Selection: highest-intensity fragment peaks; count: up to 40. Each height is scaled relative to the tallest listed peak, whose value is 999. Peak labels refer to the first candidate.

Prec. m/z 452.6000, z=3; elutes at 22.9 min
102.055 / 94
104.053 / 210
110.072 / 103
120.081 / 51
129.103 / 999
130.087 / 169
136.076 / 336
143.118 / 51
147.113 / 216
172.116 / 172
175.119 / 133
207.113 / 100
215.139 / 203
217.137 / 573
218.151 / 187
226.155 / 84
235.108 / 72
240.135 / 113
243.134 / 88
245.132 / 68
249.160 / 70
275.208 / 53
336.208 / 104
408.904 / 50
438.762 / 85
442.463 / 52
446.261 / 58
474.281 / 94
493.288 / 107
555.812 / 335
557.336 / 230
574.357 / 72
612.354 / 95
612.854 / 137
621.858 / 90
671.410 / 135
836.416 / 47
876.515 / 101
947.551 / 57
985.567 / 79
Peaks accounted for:
- 147.113: y1 +K
- 218.151: y2 +A
- 446.261: y4 +VE
- 574.357: y5 +K
- 671.410: y6 +P
- 336.208: y6++
- 985.567: y10
- 493.288: y10++
- 557.336: y11++ +K
- 621.858: y12++ +E
- 243.134: b2 +IE
- 129.103: y1-H2O
- 130.087: y1-NH3
- 612.854: y12-H2O++
- 215.139: a2
- 102.055: Imm-E
Rank 1: IEKGGSLPKVEAK
Confidence: 99%
Modifications: none; Calculated monoisotopic mass: 1354.7820 Da; Precursor error: -2.8 ppm; Matched intensity: 49%; Protein's organism: Homo sapiens; Order not fixed by the main ion series: G4-L7, V10-E11

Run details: This sample is of Homo sapiens origin. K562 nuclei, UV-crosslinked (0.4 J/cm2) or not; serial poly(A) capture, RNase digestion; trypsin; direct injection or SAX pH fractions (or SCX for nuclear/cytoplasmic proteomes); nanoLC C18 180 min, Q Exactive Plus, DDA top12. Experimental condition: strain: K562; material: nuclear fraction; extract: total protein; method: nanoLC-MS/MS Q Exactive Plus, data-dependent. Fragmented using HCD.